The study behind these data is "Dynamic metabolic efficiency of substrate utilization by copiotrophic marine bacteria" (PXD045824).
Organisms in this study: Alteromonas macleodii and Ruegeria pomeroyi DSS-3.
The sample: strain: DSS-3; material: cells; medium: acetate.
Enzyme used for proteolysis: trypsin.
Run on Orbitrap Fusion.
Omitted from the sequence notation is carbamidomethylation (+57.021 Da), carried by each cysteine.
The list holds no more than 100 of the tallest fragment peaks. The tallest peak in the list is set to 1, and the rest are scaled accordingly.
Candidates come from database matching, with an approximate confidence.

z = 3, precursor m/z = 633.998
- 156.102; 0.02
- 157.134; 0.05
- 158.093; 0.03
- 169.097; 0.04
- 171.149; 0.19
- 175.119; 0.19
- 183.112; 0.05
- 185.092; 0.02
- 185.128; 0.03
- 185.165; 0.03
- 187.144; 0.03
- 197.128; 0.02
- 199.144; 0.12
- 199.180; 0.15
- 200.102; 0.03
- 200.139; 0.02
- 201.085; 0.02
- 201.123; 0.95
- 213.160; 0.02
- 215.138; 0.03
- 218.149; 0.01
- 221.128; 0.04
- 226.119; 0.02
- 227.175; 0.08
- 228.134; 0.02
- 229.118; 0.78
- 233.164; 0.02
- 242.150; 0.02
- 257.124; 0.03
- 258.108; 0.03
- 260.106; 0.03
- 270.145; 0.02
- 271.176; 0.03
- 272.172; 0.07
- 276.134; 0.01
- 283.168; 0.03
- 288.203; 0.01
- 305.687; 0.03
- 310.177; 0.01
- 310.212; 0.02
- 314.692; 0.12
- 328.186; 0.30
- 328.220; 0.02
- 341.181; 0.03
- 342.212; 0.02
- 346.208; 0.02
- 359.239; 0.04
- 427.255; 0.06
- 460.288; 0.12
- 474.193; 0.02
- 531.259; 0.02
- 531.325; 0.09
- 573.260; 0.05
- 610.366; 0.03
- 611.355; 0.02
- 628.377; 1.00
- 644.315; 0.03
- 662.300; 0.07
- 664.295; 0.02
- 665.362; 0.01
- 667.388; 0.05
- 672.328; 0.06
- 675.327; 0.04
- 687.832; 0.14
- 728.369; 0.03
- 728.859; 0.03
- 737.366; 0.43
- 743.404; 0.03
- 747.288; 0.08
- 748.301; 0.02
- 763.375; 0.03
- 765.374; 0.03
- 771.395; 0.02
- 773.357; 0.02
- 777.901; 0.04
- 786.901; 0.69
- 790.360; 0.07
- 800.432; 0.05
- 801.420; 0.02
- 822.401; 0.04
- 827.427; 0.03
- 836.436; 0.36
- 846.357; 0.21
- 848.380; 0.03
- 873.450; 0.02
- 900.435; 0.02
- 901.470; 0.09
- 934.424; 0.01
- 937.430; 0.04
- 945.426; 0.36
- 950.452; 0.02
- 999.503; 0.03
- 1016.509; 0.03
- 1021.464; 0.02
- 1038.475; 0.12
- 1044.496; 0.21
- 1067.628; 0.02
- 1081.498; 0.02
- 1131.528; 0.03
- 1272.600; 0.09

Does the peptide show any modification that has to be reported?
No modification to report.

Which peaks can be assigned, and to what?
int. AI-CO: 157.134
y1-NH3: 158.093
int. PA: 169.097
int. VV-CO: 171.149
y1: 175.119
int. AI: 185.128
int. LV-CO: 185.165
int. VV: 199.144
a2: 201.123
int. LV: 213.160
b2: 229.118
int. PAT: 270.145
y2-NH3: 271.176
y2: 288.203
y6-H2O++: 305.687
b3-H2O: 310.177
y6++: 314.692
b3: 328.186
int. PATA: 341.181
y3-NH3: 342.212
y3: 359.239
b4: 427.255
y4: 460.288
int. SRDD: 474.193
y5: 531.325
y6-H2O: 610.366
y6-NH3: 611.355
y6: 628.377
y12++: 644.315
y13++: 687.832
y14-H2O++: 728.369
y14-NH3++: 728.859
y14++: 737.366
y7: 743.404
y15-H2O++: 777.901
y15++: 786.901
y8: 800.432
y16-H2O++: 827.427
y16++: 836.436
y9: 901.470
b9: 999.503
y10: 1016.509
y11: 1131.528
b12: 1272.600

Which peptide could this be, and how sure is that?
DLVVVSRDDTGDPATAIR [99%]
Likely co-fragmented peptide: IITFQMNQNR/2 at m/z 632.83, with b2 227.175, b3 328.220, y4 531.259, y5 662.300, y6 790.360, y7 937.430, y8 1038.475